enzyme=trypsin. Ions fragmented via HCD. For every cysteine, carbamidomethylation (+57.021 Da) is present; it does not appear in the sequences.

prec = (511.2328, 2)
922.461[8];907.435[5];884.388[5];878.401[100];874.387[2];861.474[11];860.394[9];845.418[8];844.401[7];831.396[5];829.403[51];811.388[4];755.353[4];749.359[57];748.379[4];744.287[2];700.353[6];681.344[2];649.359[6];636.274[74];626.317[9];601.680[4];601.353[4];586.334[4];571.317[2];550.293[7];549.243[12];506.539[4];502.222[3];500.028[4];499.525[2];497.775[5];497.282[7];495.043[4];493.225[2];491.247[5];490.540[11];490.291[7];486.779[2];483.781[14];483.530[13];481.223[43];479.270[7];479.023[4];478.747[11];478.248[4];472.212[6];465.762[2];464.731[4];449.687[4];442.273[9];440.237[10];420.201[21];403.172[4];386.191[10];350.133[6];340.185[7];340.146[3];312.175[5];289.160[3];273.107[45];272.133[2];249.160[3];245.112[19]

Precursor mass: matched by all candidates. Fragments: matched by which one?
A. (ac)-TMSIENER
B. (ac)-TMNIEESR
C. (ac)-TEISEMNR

C, which is (ac)-TEISEMNR. A count of matched b and y ions gives 1 for A, 1 for B and 8 for C.

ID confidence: 0.99
What each peak is: 245.112 = a2 | 272.133 = y2-NH3 | 273.107 = b2 | 289.160 = y2 | 386.191 = b3 | 403.172 = y3-NH3 | 420.201 = y3 | 549.243 = y4 | 636.274 = y5 | 749.359 = y6 | 860.394 = y7-H2O | 878.401 = y7